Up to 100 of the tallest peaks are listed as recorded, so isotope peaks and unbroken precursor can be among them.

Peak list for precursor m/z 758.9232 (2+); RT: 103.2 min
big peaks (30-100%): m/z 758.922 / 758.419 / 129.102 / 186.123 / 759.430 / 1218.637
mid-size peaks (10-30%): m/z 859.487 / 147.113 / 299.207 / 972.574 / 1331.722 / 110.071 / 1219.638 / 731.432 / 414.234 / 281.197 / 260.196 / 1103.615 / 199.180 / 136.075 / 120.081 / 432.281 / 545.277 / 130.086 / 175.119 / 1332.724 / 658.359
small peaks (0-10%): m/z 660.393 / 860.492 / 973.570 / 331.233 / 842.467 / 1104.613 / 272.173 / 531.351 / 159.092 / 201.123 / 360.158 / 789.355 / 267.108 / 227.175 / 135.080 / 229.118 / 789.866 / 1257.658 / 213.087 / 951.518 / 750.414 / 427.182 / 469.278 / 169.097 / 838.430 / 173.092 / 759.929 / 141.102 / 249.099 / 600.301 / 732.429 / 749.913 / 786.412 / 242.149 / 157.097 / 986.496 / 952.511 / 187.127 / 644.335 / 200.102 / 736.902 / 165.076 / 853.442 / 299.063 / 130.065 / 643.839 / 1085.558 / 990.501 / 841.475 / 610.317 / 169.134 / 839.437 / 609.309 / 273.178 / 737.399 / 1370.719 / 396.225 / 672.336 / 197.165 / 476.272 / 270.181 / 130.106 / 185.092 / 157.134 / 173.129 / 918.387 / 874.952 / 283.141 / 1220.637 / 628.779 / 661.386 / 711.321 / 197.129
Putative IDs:
  GKIDMLQAEVTALK (confidence 99%)
Precursor error: -0.8 ppm | Intensity explained: 76% | Backbone bonds with an ion: 12 of 13 | Precursor neutral mass: 1515.832 Da | Residues the ladder does not order: G1-K2
Peak identities: 147.113 is y1, 260.196 is y2, 331.233 is y3, 432.281 is y4, 531.351 is y5, 660.393 is y6, 731.432 is y7, 859.487 is y8, 972.574 is y9, 1103.615 is y10, 1218.637 is y11, 1331.722 is y12, 186.123 is b2, 299.207 is b3, 414.234 is b4, 545.277 is b5, 658.359 is b6, 786.412 is b7, 986.496 is b9, 1085.558 is b10, 1257.658 is b12, 1370.719 is b13, 129.102 is y1-18, 130.086 is y1-17, 841.475 is y8-18, 842.467 is y8-17, 169.097 is b2-17, 281.197 is b3-18, 396.225 is b4-18, 758.419 is a7, 749.913 is p-18^2, 750.414 is p-17^2, 758.922 is p^2, 173.092 is int TA, 173.129 is int VT-28, 200.102 is int QA, 201.123 is int VT, 229.118 is int ID, 242.149 is int LQ, 360.158 is int IDM, 130.106 is y1-18 M+1, 187.127 is b2 M+1, 732.429 is y7 M+1, 759.430 is p^2 M+1, 759.929 is p^2 M+2, 860.492 is y8 M+1, 973.570 is y9 M+1, 1104.613 is y10 M+1, 1219.638 is y11 M+1, 1220.637 is y11 M+2, 1332.724 is y12 M+1

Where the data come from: Species listed for the study: Homo sapiens and Mus musculus. Protease for the digest: trypsin. Spectra were acquired on Q Exactive.